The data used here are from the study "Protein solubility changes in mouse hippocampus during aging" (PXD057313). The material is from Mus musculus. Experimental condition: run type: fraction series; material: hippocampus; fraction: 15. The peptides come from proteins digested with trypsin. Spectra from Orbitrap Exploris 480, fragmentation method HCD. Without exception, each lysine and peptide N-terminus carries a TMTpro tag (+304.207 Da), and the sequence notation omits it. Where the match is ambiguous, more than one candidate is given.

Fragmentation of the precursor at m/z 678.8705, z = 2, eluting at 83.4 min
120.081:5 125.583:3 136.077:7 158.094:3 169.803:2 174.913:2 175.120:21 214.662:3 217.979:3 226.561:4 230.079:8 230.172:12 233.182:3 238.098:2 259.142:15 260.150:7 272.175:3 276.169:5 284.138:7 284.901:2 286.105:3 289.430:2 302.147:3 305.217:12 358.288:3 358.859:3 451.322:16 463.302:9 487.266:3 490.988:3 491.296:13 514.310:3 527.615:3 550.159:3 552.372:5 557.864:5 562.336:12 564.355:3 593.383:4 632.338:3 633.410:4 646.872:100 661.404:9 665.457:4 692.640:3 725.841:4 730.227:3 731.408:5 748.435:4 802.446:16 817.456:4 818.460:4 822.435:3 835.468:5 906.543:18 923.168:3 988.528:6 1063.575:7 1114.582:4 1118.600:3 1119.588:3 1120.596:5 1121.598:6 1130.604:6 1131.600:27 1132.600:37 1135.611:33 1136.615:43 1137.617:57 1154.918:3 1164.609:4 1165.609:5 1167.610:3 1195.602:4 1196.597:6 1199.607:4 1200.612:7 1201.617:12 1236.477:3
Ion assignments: 175.12 -> y1 | 276.17 -> y2 | 491.30 -> b1 | 562.34 -> b2 | 661.40 -> b3 | 748.44 -> b4 | 835.47 -> b5 | 158.09 -> y1-NH3 | 259.14 -> y2-NH3 | 632.34 -> y6-CH4SO | 731.41 -> y7-CH4SO | 802.45 -> y8-CH4SO | 817.46 -> b5-H2O | 1164.61 -> b8-H2O | 463.30 -> a1 | 633.41 -> a3 | 646.87 -> p-CH4SO(2+) | 305.22 -> intact tag | 1165.61 -> b8-H2O+i
Suggested sequence: WAVSSVM(+15.99)TR
Probability correct: 99%
Could also be: none found
PTMs: oxidation on M7
Calculated monoisotopic mass: 1355.7192 Da
Mass error: +5.3 ppm
Bond coverage: 7 of 8
Protein's organism: Mus musculus